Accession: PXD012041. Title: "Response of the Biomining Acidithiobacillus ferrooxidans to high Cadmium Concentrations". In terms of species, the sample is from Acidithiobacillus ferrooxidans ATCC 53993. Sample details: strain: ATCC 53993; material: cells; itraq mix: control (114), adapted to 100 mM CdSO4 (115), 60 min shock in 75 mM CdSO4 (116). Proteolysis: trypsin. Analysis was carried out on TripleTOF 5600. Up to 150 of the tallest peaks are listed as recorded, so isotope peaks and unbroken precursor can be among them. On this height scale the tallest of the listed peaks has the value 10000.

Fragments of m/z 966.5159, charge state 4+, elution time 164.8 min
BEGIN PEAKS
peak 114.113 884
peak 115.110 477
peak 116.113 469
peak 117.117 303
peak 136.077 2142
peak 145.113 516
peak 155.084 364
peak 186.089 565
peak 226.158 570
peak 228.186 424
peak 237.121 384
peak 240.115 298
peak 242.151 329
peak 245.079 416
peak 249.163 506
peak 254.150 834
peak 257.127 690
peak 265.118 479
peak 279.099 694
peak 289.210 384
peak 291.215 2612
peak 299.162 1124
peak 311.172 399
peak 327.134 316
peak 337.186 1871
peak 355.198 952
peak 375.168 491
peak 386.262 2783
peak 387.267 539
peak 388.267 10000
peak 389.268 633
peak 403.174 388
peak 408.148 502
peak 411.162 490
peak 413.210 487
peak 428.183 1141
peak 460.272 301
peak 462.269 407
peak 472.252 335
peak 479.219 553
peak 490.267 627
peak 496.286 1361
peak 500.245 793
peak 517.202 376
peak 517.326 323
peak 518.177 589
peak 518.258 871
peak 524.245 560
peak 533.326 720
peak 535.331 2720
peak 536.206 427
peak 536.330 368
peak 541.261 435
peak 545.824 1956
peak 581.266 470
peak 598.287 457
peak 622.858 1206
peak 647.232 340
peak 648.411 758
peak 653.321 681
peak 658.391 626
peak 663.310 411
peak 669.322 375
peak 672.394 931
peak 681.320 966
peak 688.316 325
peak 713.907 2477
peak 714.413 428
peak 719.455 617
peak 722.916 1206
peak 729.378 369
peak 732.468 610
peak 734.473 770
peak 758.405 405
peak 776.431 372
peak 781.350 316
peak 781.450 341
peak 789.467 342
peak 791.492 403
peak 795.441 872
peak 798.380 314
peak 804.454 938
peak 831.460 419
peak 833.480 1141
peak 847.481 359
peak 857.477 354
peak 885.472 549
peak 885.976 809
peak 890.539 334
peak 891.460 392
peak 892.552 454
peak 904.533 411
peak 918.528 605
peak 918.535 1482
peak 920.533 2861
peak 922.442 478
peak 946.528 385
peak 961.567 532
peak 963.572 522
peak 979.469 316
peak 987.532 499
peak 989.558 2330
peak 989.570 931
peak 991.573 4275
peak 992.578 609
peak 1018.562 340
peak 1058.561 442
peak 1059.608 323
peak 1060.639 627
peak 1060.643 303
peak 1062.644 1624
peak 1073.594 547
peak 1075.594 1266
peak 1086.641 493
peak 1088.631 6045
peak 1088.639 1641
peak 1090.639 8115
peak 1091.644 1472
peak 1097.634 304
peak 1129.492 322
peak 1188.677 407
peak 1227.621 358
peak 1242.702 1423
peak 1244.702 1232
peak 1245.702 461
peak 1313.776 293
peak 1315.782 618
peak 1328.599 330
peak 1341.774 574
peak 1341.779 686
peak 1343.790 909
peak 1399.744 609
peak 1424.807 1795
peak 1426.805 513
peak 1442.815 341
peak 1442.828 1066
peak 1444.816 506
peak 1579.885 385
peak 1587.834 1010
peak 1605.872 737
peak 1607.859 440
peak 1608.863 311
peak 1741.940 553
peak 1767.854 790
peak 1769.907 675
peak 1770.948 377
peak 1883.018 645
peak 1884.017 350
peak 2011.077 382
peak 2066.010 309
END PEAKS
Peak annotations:
291.215  y1+ +K(itraq4)
388.267  y2+ +P
535.331  y3+ +F
648.411  y4+ +L
719.455  y5+ +A
833.480  y6+ +N
904.533  y7+ +A
1018.562  y8+ +N
1075.594  y9+ +G
1188.677  y10+ +L
734.473  b4+
791.492  b5+ +G
920.533  b6+ +E
991.573  b7+ +A
496.286  b7++
1090.639  b8+ +V
545.824  b8++
1244.702  b10+ +PG
622.858  b10++
1343.790  b11+ +V
672.394  b11++
1444.816  b12+ +T
722.916  b12++
1607.859  b13+ +Y
804.454  b13++
1770.948  b14+ +Y
885.976  b14++
1058.561  y9-NH3+
1073.594  b8-NH3+
1426.805  b12-H2O+
713.907  b12-H2O++
795.441  b13-H2O++
963.572  a7+
1062.644  a8+
1315.782  a11+
1579.885  a13+
237.121  int TY-CO
254.150  int VPG
265.118  int TY
327.134  int YY
518.258  int PGVTY
541.261  int TYYI
681.320  int PGVTYY
136.077  Imm-Y
114.113  reporter
115.110  reporter
116.113  reporter
117.117  reporter
389.268  y2+ isotope
536.330  y3+ isotope
714.413  b12-H2O++ isotope
992.578  b7+ isotope
1091.644  b8+ isotope
1245.702  b10+ isotope
1608.863  b13+ isotope
Proposed peptide: (itraq4)-LGFK(itraq4)GEAVPGVTYYIQGAYDEAGLGNANALFPK(itraq4)
Estimated probability: 99%
Mods: an iTRAQ 4-plex tag on the N-terminus, an iTRAQ 4-plex tag on K4 and an iTRAQ 4-plex tag on K33
Chemical formula: C171[13C]9H272N41[15N]3O50
Explained intensity: 52%
Backbone bonds with an ion: 20 of 32
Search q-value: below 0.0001
Protein: Major outer membrane protein 40 (omp40, Q9Z4J5)
Protein's organism: Acidithiobacillus ferrooxidans
Neutral mass: 3862.034 Da